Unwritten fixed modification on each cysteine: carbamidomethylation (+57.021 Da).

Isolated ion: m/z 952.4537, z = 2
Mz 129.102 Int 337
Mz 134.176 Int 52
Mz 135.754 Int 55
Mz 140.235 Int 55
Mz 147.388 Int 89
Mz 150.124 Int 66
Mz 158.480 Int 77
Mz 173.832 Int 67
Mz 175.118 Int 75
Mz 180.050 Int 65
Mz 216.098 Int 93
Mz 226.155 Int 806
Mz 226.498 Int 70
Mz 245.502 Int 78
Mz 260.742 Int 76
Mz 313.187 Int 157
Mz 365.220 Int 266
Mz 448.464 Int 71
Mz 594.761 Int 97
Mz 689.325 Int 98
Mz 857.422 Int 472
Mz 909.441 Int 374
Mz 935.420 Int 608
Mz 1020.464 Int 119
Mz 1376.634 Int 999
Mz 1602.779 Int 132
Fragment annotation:
365.220,y3
857.422,y7
1020.464,y8
1376.634,y11
216.098,b2
129.102,y1-H2O
313.187,internal SPK
Proposed peptide: SQSPKPQMYPEEHFAK
ID confidence: fairly high
Elemental formula: C85H126N22O26S; Calculated monoisotopic mass: 1902.8934 Da; Bond coverage: 5 of 15; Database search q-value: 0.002; Stretches of unproven order: S1-Q2, S3-K5, P6-M8, P10-H13, F14-K16

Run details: Species in the dataset: Spodoptera frugiperda and Trichoplusia ni. Experimental condition: strain: High Five; material: cells; extract: tryptic peptides, high pH reversed-phase prefractionated; method: MaxQuant Andromeda peak list, HCD FTMS. The proteins had been digested by trypsin. Charge deconvolution was applied to those fragments whose charge was readable.